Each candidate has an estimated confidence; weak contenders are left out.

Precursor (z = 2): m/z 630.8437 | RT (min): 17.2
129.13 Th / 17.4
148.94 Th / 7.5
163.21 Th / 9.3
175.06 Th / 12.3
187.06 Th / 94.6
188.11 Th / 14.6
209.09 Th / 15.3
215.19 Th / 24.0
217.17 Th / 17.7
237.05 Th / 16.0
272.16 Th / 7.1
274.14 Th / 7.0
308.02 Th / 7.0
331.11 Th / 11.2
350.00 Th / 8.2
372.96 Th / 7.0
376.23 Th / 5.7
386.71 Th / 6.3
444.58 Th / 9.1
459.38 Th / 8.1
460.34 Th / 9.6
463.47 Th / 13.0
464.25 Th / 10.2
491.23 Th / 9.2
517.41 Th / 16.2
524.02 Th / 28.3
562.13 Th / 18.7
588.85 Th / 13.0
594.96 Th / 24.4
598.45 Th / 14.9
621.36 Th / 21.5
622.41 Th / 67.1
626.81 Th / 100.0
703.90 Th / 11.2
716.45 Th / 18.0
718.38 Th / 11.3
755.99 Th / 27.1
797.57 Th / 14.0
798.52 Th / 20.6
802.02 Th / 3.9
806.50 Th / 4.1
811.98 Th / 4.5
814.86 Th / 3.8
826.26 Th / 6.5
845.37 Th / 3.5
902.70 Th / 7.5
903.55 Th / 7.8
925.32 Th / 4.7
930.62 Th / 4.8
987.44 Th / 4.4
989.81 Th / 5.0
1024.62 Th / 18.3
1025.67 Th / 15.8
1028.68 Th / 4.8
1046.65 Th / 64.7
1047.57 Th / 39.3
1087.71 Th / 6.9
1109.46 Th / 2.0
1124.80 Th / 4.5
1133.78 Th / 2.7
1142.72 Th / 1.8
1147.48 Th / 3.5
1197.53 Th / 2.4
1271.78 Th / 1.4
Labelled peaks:
mz,ion
376.23,y3 +TKK
463.47,y4 +S
716.45,y7 +PGV
845.37,y8 +E
902.70,y9 +G
1046.65,y11 +GS
524.02,y11^2
215.19,b2 +TI
272.16,b3 +G
798.52,b9
129.13,y1-H2O
350.00,y7-H2O^2
1028.68,y11-H2O
1142.72,y12-NH3
187.06,a2
1047.57,y11 iso1
Top candidate: TIGSGEPGVSTKK
Probability correct: 0.99
Also possible: none
Modifications: none; Share of listed intensity explained: 36%; Bond coverage: 7 of 12; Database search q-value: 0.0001; Protein match: RNA-binding protein 26 (Rbm26, Q6NZN0); Residues: 498-510; Protein's organism: Mus musculus; Precursor neutral mass: 1259.673 Da; Order taken from the database: T1-I2, P7-V9, T11-K13

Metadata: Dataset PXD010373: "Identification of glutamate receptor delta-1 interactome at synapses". Sample from Mus musculus. Experimental condition: strain: Swiss; material: brain synaptic membrane fraction; time: postnatal day 15; extract: immunoprecipitation, on-bead tryptic digest. Proteins were proteolysed with trypsin. Mass spectrometer: Orbitrap Fusion Lumos. Fragmentation method: HCD. Low-resolution MS/MS; allow 0.5 m/z on fragment masses.